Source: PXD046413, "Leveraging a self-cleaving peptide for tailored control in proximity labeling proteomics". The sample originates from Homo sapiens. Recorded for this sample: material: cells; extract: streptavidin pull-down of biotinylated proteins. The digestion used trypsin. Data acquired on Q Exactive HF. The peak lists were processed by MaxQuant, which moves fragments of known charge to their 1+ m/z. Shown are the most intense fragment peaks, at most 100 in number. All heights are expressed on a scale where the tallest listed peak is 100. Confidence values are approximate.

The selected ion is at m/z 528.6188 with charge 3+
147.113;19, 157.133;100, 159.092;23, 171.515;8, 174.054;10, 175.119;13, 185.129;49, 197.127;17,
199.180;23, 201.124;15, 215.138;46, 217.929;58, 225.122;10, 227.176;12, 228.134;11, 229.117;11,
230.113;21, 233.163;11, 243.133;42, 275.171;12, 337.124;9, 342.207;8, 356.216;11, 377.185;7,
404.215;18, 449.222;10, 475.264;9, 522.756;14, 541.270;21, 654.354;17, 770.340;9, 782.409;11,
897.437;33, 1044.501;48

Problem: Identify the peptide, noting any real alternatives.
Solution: ALELLFDQLHEGAK - confident, 99%

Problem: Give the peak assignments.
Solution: 147.11 is y1, 157.13 is a2, 185.13 is b2, 199.18 is int(LL-28), 201.12 is y2-17, 215.14 is int(LE-28), 225.12 is int(LE-18), 227.18 is int(LL), 243.13 is int(LE), 275.17 is y3, 356.22 is int(LEL), 404.22 is y4, 449.22 is y8^2, 522.76 is y9^2, 541.27 is y5, 654.35 is y6, 782.41 is y7, 897.44 is y8, 1044.50 is y9